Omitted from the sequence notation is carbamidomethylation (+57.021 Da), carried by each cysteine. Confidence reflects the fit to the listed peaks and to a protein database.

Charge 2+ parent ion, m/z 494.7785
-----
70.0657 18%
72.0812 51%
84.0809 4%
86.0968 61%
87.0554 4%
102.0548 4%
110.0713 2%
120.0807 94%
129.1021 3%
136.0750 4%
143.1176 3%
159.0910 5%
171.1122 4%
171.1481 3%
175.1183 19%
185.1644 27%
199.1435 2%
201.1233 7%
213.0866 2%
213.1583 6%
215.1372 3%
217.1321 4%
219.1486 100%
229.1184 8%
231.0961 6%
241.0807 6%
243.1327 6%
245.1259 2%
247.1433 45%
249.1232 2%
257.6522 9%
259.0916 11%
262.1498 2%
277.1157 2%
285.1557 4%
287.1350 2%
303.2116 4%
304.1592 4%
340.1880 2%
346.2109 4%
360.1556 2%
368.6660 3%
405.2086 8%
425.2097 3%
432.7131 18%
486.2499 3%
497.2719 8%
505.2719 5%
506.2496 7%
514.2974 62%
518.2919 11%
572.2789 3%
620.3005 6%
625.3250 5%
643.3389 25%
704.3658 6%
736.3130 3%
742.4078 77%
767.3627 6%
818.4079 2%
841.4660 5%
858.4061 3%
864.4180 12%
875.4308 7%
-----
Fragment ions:
y1 +R 175.12
y2 +E 304.16
y4 +PL 514.30
y4++ 257.65
y5 +E 643.34
y6 +V 742.41
b2 +FV 247.14
b3 +V 346.21
y2-NH3 287.14
y4-NH3 497.27
y5-H2O 625.33
a2 219.15
internal VV-CO 171.15
internal VV 199.14
internal VE-CO 201.12
internal LE-CO 215.14
internal VE 229.12
internal LE 243.13
internal EPL 340.19
imm. P 70.07
imm. V 72.08
imm. L/I 86.10
imm. E 102.05
imm. F 120.08
Best match: FVVEPLER (near certain)
Formula: C46H73N11O13
Mass error: +3.6 ppm
Protein: DNA-directed RNA polymerase subunit alpha (rpoA, A0ABM5M3N7)
Organism: Bacillus atrophaeus
Neutral mass: 987.542 Da
Stretches of unproven order: F1-V2, P5-L6
Probably mixed in: LGNWLTER/2 at m/z 494.76, with b2 171.11, b3 285.16, y3 405.21, y4 518.29, y5 704.37, y6 818.41, y7 875.43

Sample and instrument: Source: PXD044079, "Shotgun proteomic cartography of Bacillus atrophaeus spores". Origin (species): Bacillus atrophaeus ATCC 9372. Experimental condition: strain: ATCC 9372; material: spores; extract: SDS-PAGE single band, trypsin digest. Cleaved with trypsin. The instrument was Q Exactive HF.